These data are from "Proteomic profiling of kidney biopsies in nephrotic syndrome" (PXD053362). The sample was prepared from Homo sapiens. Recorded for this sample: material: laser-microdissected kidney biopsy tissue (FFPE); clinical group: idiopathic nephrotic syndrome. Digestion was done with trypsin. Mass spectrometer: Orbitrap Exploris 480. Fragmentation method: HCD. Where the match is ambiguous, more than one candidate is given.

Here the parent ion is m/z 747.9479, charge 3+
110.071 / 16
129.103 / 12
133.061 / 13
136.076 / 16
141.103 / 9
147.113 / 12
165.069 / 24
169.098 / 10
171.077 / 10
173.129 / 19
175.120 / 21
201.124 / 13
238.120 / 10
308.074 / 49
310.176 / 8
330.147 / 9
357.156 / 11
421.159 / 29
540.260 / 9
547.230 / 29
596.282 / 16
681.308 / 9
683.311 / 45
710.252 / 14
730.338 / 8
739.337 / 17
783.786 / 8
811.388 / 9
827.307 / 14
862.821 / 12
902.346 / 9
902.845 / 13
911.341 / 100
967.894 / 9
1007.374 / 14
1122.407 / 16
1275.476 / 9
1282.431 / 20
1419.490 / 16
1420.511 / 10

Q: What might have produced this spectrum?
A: M[Oxidation]C[Carbamidomethyl]IPASFHC[Carbamidomethyl]DEESDC[Carbamidomethyl]PDR
Chance of being right: 0.99
Alternative assignments: none in contention

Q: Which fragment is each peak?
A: immonium H at 110.071, internal PA-CO at 141.103, internal PA at 169.098, y1 at 175.120, b2 at 308.074, b3 at 421.159, internal PASFH at 540.260, y4 at 547.230, y11^2 at 710.252, y12^2 at 783.786, y13^2 at 827.307, y14^2 at 862.821, y15-H2O^2 at 902.346, y15-NH3^2 at 902.845, y15^2 at 911.341, y16^2 at 967.894, y8 at 1007.374, y9 at 1122.407, y10 at 1282.431, y11 at 1419.490

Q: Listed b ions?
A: b2 and b3.

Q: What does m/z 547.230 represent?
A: mz=547.230; ion=y4; description=the last 4 residues (CPDR), charge 1+

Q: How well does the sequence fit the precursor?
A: The m/z should be 747.9483 in theory, so the error is -0.6 ppm.

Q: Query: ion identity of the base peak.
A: The peak at m/z 911.341 is the ion y15^2, which here means the last 15 residues (PASFHCDEESDCPDR), charge 2+.